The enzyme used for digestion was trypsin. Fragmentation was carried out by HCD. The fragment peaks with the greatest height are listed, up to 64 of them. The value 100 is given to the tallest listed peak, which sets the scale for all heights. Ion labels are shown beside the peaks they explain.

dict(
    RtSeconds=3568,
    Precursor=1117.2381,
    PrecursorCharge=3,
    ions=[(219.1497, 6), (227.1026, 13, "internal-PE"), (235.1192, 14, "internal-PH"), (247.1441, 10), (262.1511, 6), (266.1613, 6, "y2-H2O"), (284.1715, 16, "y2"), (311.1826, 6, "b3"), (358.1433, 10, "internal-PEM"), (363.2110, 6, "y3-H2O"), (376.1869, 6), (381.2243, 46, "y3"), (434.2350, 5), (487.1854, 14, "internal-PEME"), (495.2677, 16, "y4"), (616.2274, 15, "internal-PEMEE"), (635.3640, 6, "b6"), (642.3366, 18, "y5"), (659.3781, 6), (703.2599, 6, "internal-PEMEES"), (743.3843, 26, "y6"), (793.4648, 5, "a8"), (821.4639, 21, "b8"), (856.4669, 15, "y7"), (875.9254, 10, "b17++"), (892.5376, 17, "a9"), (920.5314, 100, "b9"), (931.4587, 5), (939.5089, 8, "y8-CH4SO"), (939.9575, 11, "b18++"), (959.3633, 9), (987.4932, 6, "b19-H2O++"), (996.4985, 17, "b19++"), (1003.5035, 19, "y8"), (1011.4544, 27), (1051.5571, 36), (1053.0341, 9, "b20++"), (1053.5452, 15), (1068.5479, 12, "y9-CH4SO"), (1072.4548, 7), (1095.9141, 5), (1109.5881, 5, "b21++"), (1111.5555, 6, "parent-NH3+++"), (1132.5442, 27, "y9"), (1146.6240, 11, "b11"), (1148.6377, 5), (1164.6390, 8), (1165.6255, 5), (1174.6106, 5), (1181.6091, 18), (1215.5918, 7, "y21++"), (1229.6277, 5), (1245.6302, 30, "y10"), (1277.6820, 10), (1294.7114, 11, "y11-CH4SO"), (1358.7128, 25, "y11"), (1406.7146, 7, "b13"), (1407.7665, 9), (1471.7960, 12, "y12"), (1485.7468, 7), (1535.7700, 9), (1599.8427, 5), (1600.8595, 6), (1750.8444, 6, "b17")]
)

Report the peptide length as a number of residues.
It has 30 residues.

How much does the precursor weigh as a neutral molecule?
A neutral mass of 3348.692 Da follows from (m/z − 1.00728) × 3.

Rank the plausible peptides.
- GPRPVQSVVPEMEESGAQLLLEM[Oxidation]LTFNPHK [0.99]